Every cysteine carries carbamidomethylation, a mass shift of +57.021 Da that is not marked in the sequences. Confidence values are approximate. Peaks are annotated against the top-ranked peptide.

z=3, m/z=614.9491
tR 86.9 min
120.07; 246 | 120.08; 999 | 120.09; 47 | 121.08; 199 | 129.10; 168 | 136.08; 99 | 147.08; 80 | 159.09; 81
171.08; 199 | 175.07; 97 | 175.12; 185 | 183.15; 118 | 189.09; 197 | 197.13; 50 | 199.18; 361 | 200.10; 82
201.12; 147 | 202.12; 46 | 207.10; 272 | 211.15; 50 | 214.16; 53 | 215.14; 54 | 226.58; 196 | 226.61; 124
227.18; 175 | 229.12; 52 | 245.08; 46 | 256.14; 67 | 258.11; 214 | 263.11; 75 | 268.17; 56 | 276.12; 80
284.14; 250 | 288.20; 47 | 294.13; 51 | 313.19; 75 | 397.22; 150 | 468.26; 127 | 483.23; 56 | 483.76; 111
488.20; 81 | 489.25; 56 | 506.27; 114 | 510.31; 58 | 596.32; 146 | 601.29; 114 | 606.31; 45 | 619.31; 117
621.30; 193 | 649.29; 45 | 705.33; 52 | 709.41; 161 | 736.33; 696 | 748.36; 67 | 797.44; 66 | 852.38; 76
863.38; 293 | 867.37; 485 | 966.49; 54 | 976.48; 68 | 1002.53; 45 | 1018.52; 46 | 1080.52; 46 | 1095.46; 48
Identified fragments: y1 = 175.12, y2 = 288.20, y3 = 506.27, y4 = 621.30, y5 = 736.33, y6 = 867.37, b2 = 245.08, b4 = 488.20, b5 = 601.29, b6 = 748.36, b7 = 863.38, b8 = 976.48, y3-17 = 489.25, imm. F = 120.08, imm. W = 159.09
ID: DEKDLFDIMDDW[+31.9898]LR
Chance of being right: 90%
Modifications: dioxidation on W12
Precursor mass error: +6.1 ppm
Bonds covered: 11 of 13
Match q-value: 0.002
Protein: Photosystem II D2 protein (psbD, P56761)
Protein positions: 11-24
Species: Arabidopsis thaliana

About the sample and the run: Taxon: Arabidopsis thaliana. Sample details: strain: Col-0; genotype: wild type; treatment: 15N metabolic labelling. Digestion enzyme: trypsin. Note that the data were acquired on Orbitrap Exploris 240 with HCD fragmentation.